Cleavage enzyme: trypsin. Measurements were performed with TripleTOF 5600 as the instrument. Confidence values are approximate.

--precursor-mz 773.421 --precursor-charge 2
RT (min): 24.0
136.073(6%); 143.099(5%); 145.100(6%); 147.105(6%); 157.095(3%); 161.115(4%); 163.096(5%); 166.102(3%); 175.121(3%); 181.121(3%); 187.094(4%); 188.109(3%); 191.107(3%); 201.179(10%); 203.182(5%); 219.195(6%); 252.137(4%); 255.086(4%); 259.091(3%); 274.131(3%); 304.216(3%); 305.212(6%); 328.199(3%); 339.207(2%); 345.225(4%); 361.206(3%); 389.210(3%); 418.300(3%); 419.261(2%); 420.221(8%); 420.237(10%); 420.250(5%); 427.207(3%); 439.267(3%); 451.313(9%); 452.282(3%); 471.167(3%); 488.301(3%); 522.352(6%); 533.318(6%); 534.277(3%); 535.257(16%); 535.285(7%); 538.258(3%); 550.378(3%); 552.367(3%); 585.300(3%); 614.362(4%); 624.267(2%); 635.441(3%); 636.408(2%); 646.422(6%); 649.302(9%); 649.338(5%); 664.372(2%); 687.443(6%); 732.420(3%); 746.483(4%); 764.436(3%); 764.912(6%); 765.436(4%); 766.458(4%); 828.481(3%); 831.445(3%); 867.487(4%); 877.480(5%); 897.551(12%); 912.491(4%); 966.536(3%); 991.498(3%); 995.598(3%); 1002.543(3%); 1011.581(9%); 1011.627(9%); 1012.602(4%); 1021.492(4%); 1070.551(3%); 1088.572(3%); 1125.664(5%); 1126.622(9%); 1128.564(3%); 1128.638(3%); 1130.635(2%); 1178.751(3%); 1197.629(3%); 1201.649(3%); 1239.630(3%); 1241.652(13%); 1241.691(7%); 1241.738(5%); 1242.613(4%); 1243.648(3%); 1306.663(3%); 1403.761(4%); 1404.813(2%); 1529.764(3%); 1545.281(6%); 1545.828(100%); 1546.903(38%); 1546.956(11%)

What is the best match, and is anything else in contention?
(itraq8)-DDNPIGATLIGR [high]

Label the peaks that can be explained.
mz,ion
175.121,y1
345.225,y3
897.551,y9
1011.581,y10
1126.622,y11
420.237,b1
535.257,b2
649.302,b3
1088.572,b8
1201.649,b9
328.199,y3-NH3
1070.551,b8-H2O
764.436,parent-H2O 2+
764.912,parent-NH3 2+
305.212,tag ion

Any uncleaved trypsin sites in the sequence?
No, none.